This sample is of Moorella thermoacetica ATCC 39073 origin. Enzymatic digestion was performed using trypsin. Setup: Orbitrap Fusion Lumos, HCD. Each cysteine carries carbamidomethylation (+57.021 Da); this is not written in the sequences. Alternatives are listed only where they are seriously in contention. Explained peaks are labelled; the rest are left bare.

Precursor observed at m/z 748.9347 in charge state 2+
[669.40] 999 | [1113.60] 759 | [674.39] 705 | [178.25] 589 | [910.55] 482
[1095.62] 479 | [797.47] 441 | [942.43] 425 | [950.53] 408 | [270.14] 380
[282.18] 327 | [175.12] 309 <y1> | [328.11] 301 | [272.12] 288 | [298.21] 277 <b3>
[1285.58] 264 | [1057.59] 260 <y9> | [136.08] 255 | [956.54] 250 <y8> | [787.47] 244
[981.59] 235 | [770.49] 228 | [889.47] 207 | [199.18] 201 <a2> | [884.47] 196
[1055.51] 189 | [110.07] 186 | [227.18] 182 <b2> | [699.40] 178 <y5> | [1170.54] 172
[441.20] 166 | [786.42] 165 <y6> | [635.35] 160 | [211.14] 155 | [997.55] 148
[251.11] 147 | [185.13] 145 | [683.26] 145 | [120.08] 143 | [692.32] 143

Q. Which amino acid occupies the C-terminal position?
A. Arginine (R).

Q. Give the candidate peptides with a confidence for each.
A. LLAAATGLSPWQIR [95%]
Another precursor seems to contribute: SSLLNAIQPGLNLR [z=2] - y6 669.40, y7 797.47, y8 910.55, y9 981.59, y10 1095.62